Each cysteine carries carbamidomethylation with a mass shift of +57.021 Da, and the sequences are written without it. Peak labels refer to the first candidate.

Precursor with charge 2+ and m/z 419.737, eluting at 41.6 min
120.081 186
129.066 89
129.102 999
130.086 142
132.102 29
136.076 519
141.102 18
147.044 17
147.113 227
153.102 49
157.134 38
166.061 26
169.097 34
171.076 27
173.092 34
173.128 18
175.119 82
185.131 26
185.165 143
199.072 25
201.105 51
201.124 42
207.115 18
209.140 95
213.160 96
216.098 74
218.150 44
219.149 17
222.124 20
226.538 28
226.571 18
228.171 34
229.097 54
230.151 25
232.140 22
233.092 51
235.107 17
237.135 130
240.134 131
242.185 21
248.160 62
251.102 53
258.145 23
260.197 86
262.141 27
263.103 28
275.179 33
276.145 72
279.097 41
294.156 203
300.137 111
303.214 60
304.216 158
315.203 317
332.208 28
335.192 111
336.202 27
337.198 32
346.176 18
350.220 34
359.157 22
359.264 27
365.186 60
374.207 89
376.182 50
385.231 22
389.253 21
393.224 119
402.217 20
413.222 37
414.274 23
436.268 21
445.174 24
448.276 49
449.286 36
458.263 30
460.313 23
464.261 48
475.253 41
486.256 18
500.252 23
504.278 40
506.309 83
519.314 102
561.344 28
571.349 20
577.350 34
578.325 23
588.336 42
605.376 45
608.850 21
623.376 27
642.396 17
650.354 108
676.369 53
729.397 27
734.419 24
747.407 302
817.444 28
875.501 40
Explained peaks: 132.102 = y1 | 260.197 = y2 | 359.264 = y3 | 460.313 = y4 | 623.376 = y5 | 216.098 = b2 | 242.185 = y2-H2O | 199.072 = b2-NH3 | 136.076 = imm. Y
Possible sequences:
#1 TNYTVKL [favoured]
Precursor neutral mass: 837.459 Da

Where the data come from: Organism: Fervidobacterium pennivorans DSM 9078. Recorded for this sample: strain: DSM 9078; genome: CP003260. The enzyme used for digestion was trypsin. These spectra were measured on Orbitrap Exploris 480.